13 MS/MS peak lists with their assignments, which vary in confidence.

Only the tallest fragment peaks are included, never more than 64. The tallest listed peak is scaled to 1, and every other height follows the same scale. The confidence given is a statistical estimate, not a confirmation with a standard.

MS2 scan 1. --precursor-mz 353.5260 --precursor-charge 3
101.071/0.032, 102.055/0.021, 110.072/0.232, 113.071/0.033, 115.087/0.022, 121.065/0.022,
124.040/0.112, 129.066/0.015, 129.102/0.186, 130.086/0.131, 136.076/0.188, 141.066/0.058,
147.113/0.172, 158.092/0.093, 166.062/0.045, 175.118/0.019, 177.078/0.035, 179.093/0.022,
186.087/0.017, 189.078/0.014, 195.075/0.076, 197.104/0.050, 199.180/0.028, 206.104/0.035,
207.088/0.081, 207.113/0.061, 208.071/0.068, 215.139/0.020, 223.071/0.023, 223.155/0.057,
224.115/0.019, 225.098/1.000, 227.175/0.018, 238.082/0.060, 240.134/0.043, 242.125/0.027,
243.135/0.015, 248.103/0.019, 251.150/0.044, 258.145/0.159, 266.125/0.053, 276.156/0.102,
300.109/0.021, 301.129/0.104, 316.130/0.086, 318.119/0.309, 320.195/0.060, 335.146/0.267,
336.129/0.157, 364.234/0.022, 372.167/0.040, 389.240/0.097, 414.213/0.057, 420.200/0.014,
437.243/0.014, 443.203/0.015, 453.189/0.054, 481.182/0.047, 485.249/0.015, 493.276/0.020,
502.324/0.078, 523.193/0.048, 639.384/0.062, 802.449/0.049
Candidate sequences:
1. NAAYHIIEK (confidence 0.99)
Modified residues: none | Precursor mass error: +0.5 ppm | Bonds covered: 7 of 8 | Order not fixed by the main ion series: N1-A2
Peak assignments:
102.055 → imm(E)
110.072 → imm(H)
129.102 → y1-H2O
130.086 → y1-NH3
136.076 → imm(Y)
147.113 → y1
158.092 → a2
186.087 → b2
258.145 → y2-H2O
276.156 → y2
320.195 → y5²⁺
364.234 → HII internal
372.167 → AYH internal
389.240 → y3
414.213 → YHI internal
437.243 → y7²⁺
443.203 → AAYH internal
485.249 → AYHI internal
493.276 → HIIE internal
502.324 → y4
639.384 → y5
802.449 → y6

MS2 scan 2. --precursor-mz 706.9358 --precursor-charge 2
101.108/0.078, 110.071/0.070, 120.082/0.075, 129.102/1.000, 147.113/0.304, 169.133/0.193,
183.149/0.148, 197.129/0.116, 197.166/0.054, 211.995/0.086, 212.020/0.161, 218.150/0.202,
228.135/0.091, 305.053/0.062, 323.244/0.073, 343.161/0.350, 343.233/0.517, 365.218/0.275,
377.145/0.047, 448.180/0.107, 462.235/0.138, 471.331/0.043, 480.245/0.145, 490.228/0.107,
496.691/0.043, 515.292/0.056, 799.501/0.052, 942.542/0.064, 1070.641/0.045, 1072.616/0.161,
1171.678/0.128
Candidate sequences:
1. KLVC[+71.0371]VTNLKPVK (confidence 0.90)
Peak assignments:
101.108 → a1
129.102 → y1-H2O
147.113 → y1
323.244 → b3-H2O
343.233 → y3
471.331 → y4
799.501 → y7
942.542 → b8
1070.641 → b9
1072.616 → y9
1171.678 → y10

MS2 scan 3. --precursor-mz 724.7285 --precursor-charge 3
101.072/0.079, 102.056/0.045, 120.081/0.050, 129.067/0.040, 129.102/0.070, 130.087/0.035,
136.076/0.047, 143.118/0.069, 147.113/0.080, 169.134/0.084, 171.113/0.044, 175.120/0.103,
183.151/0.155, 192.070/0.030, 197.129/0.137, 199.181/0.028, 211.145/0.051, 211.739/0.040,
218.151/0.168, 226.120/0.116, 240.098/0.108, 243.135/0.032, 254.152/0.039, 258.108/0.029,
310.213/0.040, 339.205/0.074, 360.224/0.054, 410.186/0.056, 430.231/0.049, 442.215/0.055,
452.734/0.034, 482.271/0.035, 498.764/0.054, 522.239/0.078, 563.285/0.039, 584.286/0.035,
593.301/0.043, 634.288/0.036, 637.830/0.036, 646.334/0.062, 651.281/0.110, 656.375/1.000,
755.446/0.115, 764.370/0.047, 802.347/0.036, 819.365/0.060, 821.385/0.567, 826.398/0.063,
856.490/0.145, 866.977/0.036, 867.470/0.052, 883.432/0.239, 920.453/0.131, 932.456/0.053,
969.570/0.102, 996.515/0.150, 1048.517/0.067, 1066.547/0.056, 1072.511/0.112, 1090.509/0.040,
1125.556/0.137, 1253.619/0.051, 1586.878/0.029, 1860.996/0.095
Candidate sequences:
1. QTFEQQGIGTLLTVPGAAGGVK (confidence 0.90)
Modified residues: none | Precursor mass error: +2.3 ppm | Bonds covered: 10 of 21 | Order not fixed by the main ion series: Q1-Q5, Q6-G7, G9-T10, P15-A18, G19-V21
Peak assignments:
101.072 → a1
102.056 → imm(E)
120.081 → imm(F)
129.102 → y1-H2O
130.087 → y1-NH3
147.113 → y1
226.120 → PGA internal
243.135 → y6-NH3²⁺
254.152 → VPG internal
360.224 → y4
634.288 → b5
656.375 → y8
755.446 → y9
802.347 → b7-NH3
819.365 → b7
856.490 → y10
932.456 → b8
969.570 → y11
1072.511 → b10-H2O
1090.509 → b10

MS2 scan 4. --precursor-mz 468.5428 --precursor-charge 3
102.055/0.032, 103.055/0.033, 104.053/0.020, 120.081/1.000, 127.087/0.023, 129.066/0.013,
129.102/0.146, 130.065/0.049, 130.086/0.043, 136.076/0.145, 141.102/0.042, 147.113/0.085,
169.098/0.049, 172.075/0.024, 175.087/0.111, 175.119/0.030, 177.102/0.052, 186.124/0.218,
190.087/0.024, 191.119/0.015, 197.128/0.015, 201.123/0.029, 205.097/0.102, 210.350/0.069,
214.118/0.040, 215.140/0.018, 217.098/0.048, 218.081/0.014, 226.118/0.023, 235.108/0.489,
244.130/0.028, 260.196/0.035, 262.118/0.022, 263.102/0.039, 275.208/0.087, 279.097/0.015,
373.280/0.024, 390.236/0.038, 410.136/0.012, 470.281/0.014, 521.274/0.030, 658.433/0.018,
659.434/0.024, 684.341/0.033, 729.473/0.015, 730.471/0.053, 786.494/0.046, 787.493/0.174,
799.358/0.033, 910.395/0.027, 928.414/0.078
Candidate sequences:
1. DFNVEDYMDKK (confidence 0.99)
Modified residues: none | Precursor mass error: -0.6 ppm | Bonds covered: 8 of 10 | Order not fixed by the main ion series: D1-F2, N3-V4
Peak assignments:
102.055 → imm(E)
104.053 → imm(M)
120.081 → imm(F)
129.102 → y1-H2O
130.086 → y1-NH3
136.076 → imm(Y)
147.113 → y1
186.124 → NV-CO internal
214.118 → NV internal
235.108 → a2
244.130 → DK internal
262.118 → FN internal
263.102 → b2
275.208 → y2
279.097 → DY internal
390.236 → y3
410.136 → DYM internal
521.274 → y4
684.341 → y5
799.358 → y6
910.395 → y7-H2O
928.414 → y7

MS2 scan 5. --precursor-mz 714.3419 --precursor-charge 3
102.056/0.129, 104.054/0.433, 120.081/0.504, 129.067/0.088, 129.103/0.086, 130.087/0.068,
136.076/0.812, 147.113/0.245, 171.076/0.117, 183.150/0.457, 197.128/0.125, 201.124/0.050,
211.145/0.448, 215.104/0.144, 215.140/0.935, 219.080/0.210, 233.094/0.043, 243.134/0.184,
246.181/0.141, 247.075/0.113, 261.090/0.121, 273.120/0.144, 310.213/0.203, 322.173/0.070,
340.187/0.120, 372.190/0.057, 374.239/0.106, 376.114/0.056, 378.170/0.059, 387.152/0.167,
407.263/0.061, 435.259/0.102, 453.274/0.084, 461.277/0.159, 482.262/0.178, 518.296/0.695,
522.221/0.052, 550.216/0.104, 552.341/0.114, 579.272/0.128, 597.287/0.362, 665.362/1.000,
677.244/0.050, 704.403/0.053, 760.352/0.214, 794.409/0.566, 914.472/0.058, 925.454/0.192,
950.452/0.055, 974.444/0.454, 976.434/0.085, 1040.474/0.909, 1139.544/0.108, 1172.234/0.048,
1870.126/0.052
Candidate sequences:
1. EIPIVGDDYVDMEFGSGAVK (confidence 0.99)
Modified residues: none | Precursor mass error: +0.2 ppm | Bonds covered: 14 of 19 | Order not fixed by the main ion series: E1-I2, G6-Y9, G17-A18
Peak assignments:
102.056 → a1
104.054 → imm(M)
120.081 → imm(F)
129.067 → GA internal
129.103 → y1-H2O
130.087 → y1-NH3
136.076 → imm(Y)
147.113 → y1
183.150 → IP-CO internal
211.145 → IP internal
215.104 → VD internal
215.140 → a2
219.080 → DM-CO internal
243.134 → b2
246.181 → y2
247.075 → DM internal
261.090 → ME internal
273.120 → GSGA internal
310.213 → PIV internal
322.173 → b3-H2O
340.187 → b3
374.239 → y4
378.170 → DYV internal
387.152 → VGDD internal
435.259 → b4-H2O
453.274 → b4
461.277 → y5
482.262 → PIVGD internal
518.296 → y6
552.341 → b5
597.287 → PIVGDD internal
665.362 → y7
794.409 → y8
925.454 → y9
1040.474 → y10
1139.544 → y11

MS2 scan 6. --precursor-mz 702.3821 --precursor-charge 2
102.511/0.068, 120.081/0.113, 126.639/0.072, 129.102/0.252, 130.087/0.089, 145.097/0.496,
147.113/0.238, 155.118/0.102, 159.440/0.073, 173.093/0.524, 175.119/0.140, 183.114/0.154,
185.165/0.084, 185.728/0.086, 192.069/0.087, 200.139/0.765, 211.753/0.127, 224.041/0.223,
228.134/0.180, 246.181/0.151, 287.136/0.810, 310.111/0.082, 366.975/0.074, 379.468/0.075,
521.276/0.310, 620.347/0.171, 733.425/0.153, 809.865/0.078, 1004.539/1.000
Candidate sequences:
1. TANIGDVIVC[+71.0371]TVK (confidence 0.90)
Peak assignments:
129.102 → y1-H2O
130.087 → y1-NH3
145.097 → a2
147.113 → y1
173.093 → b2
200.139 → NI-CO internal
228.134 → NI internal
246.181 → y2
287.136 → b3
521.276 → y4
620.347 → y5
733.425 → y6
1004.539 → y9

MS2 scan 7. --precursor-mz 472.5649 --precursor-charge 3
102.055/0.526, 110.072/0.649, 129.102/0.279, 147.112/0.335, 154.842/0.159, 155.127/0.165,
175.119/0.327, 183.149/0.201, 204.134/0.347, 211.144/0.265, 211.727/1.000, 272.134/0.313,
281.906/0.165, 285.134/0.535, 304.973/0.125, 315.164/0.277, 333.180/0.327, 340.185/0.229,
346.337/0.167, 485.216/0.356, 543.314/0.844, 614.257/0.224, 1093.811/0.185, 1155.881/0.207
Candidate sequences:
1. HFAEETSAPLEGK (confidence 0.99)
Modified residues: none | Precursor mass error: +0.0 ppm | Bonds covered: 7 of 12 | Order not fixed by the main ion series: H1-F2, A3-E4, T6-A8, P9-L10
Peak assignments:
102.055 → imm(E)
110.072 → imm(H)
129.102 → y1-H2O
147.112 → y1
183.149 → PL-CO internal
204.134 → y2
211.144 → PL internal
285.134 → b2
315.164 → y3-H2O
333.180 → y3
340.185 → PLE internal
485.216 → b4
543.314 → y5
614.257 → b5

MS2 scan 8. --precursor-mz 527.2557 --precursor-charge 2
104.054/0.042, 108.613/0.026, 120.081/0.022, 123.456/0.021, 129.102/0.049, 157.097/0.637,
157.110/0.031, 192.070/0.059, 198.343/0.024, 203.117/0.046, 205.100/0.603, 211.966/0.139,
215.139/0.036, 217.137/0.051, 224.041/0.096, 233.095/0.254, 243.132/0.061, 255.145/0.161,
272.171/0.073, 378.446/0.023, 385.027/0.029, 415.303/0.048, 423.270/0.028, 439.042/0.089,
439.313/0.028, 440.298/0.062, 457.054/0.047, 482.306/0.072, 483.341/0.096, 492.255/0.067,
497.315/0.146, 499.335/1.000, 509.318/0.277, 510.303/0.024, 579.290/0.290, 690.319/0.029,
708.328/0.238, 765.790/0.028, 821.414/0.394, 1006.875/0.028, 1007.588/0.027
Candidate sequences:
1. TMIESGYPR (confidence 0.99)
Modified residues: none | Precursor mass error: +0.7 ppm | Bonds covered: 5 of 8 | Order not fixed by the main ion series: T1-M2, G6-Y7, P8-R9
Peak assignments:
104.054 → imm(M)
205.100 → a2
233.095 → b2
255.145 → y2-NH3
272.171 → y2
492.255 → y4
579.290 → y5
690.319 → y6-H2O
708.328 → y6
821.414 → y7

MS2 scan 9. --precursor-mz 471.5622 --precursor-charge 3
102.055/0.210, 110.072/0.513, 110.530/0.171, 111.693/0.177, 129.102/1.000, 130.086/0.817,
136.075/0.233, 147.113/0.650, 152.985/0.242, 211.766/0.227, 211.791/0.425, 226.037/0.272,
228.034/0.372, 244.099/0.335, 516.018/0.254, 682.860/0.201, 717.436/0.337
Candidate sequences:
1. TTFAETC[+71.0371]LQAEK (confidence 0.60)
2. other (confidence 0.40)
Peak assignments:
102.055 → imm(E)
129.102 → y1-H2O
130.086 → y1-NH3
147.113 → y1

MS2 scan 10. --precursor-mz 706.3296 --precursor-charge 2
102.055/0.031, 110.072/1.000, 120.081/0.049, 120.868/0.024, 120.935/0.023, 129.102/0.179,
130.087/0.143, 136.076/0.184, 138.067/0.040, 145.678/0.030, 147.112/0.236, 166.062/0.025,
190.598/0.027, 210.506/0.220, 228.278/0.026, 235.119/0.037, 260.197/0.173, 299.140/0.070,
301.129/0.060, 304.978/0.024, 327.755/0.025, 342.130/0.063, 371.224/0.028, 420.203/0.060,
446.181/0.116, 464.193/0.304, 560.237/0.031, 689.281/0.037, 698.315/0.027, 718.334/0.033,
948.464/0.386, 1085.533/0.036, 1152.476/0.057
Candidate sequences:
1. YYHPDEFAELK (confidence 0.90)
Modified residues: none | Precursor mass error: -0.7 ppm | Bonds covered: 4 of 10 | Order not fixed by the main ion series: P4-E9
Peak assignments:
102.055 → imm(E)
110.072 → imm(H)
120.081 → imm(F)
129.102 → y1-H2O
130.087 → y1-NH3
136.076 → imm(Y)
147.112 → y1
235.119 → HP internal
260.197 → y2
299.140 → a2
301.129 → YH internal
342.130 → PDE internal
371.224 → y3-H2O
446.181 → b3-H2O
464.193 → b3
560.237 → PDEFA internal
689.281 → PDEFAE internal
948.464 → y8
1085.533 → y9
1152.476 → b9

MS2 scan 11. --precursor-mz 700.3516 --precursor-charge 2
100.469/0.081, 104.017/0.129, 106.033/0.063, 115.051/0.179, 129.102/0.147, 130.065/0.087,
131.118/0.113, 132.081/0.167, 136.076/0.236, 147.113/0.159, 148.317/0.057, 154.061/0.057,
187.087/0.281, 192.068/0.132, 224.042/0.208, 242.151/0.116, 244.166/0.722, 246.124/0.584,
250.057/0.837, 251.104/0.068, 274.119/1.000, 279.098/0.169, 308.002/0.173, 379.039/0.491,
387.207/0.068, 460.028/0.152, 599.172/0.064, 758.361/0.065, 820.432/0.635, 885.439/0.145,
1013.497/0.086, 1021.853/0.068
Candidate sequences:
1. SWLQNENANVPK (confidence 0.99)
Modified residues: none | Precursor mass error: -0.4 ppm | Bonds covered: 6 of 11 | Order not fixed by the main ion series: S1-W2, N5-E6, N7-V10
Peak assignments:
129.102 → y1-H2O
147.113 → y1
244.166 → y2
246.124 → a2
274.119 → b2
387.207 → b3
758.361 → b6
885.439 → y8
1013.497 → y9

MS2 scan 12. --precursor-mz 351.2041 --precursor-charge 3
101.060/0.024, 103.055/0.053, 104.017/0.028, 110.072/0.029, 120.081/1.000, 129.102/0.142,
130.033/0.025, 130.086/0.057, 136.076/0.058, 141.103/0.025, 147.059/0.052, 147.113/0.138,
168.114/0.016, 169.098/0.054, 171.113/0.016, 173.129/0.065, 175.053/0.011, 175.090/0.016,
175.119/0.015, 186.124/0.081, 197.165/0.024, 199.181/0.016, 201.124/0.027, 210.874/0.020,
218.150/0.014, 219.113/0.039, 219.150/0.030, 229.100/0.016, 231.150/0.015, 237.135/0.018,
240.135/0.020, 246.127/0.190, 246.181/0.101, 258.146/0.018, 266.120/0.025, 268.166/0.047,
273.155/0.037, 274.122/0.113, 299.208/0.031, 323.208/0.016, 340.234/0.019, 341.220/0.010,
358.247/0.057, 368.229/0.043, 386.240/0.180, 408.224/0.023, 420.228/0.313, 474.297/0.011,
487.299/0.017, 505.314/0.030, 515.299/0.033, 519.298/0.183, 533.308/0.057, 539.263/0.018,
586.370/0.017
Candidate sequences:
1. KGSLFVC[+71.0371]VK (confidence 0.90)
Peak assignments:
120.081 → imm(F)
129.102 → y1-H2O
130.086 → y1-NH3
147.113 → y1
168.114 → b2-H2O
169.098 → b2-NH3
173.129 → SL-CO internal
186.124 → b2
201.124 → SL internal
240.135 → GSL-H2O internal
246.127 → VC[+71.0371]-CO internal
246.181 → y2
258.146 → GSL internal
273.155 → b3
274.122 → VC[+71.0371] internal
358.247 → a4
368.229 → b4-H2O
386.240 → b4
420.228 → y3
505.314 → a5
515.299 → b5-H2O
519.298 → y4
533.308 → b5

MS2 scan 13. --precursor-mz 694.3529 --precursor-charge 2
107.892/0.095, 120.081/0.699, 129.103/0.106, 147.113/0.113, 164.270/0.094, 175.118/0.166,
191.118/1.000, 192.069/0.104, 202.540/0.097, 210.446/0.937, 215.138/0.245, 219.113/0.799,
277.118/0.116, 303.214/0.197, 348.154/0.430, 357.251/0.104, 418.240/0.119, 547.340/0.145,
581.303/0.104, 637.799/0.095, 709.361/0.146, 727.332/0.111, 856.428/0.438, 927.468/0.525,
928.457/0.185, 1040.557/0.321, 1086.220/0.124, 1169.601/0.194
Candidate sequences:
1. AFELAFQYDRK (confidence 0.99)
Modified residues: none | Precursor mass error: -1.4 ppm | Bonds covered: 9 of 10 | Order not fixed by the main ion series: A1-F2
Peak assignments:
120.081 → imm(F)
129.103 → y1-H2O
147.113 → y1
191.118 → a2
219.113 → b2
277.118 → FE internal
303.214 → y2
348.154 → b3
418.240 → y3
581.303 → y4
709.361 → y5
856.428 → y6
927.468 → y7
1040.557 → y8
1169.601 → y9

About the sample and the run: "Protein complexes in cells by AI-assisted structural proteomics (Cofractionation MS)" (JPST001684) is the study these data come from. The sample was obtained from Bacillus subtilis subsp. subtilis str. 168. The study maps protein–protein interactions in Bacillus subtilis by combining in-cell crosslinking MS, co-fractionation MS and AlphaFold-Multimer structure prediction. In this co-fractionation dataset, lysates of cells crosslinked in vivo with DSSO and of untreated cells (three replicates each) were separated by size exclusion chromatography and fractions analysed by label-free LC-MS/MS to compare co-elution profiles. Proteins were subjected to digestion with trypsin. Tandem mass spectra were obtained on Q Exactive.